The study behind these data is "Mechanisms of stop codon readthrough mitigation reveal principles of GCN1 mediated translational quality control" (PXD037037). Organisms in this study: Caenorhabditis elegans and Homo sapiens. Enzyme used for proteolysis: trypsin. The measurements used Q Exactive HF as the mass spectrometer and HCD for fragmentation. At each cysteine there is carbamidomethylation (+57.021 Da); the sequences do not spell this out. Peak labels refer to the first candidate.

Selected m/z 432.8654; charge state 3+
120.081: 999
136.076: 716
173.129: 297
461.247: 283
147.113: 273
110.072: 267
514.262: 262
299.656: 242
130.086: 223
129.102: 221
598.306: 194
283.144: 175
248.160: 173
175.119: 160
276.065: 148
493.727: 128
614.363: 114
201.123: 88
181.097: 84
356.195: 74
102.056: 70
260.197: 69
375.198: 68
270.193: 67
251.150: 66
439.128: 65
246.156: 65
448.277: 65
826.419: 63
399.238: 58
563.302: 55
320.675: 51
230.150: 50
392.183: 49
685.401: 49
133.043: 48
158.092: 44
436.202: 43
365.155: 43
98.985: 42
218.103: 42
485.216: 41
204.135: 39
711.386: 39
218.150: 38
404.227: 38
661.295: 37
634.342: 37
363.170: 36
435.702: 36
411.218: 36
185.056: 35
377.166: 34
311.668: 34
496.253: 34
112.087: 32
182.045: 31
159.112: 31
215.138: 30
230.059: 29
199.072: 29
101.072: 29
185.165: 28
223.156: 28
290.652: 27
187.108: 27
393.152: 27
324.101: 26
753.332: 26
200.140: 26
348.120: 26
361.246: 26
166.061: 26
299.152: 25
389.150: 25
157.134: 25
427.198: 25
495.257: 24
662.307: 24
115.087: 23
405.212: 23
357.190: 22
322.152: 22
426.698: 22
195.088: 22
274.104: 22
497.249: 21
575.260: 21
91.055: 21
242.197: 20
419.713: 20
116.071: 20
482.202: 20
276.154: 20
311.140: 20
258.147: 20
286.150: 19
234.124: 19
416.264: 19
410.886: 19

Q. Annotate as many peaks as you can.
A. 175.119 (y1), 404.227 (y3), 461.247 (y4), 598.306 (y5), 299.656 (y5^2+), 711.386 (y6), 356.195 (y6^2+), 826.419 (y7), 493.727 (y8^2+), 575.260 (y9^2+), 311.140 (b2), 158.092 (y1-17), 286.150 (y2-17), 290.652 (y5-18^2+), 485.216 (y8-17^2+), 283.144 (a2), 195.088 (int(HG)), 223.156 (int(IH-28)), 251.150 (int(IH)), 276.065 (int(CD)), 324.101 (int(YC)), 389.150 (int(CDI)), 439.128 (int(YCD)), 101.072 (Imm-Q), 110.072 (Imm-H), 112.087 (Imm-R-17), 120.081 (Imm-F), 133.043 (Imm-C(cam)), 136.076 (Imm-Y)

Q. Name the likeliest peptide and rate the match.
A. FYCDIHGTQR
Estimated probability: 99%
Competing matches: none

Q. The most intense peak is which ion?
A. Peak m/z 120.081 -> Imm-F: the immonium ion of phenylalanine.

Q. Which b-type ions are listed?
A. b2.

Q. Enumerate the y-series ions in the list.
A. y1, y3, y4, y5, y6, y7, y8 and y9.